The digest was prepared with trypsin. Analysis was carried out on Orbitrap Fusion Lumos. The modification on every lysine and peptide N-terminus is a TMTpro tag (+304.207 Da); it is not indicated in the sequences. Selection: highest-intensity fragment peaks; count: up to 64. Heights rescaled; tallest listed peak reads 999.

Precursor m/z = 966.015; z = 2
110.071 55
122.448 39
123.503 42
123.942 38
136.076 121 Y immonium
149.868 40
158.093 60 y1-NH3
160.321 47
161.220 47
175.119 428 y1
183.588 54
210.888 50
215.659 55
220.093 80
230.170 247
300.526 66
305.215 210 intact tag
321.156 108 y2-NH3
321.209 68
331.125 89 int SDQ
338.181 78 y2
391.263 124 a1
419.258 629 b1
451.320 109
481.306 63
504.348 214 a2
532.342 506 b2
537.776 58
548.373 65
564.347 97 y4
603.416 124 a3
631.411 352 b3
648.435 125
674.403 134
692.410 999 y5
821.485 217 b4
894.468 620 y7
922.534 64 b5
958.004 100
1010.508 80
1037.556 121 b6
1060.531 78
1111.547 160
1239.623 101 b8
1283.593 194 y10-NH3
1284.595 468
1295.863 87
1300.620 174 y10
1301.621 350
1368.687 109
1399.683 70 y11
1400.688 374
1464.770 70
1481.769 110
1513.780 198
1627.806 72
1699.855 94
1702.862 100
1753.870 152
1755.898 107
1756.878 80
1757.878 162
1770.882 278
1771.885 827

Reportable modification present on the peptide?
Yes. To report: oxidation to kynurenine on W4.

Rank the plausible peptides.
1. NLVW[+3.9949]TDSDQLLYR | 90%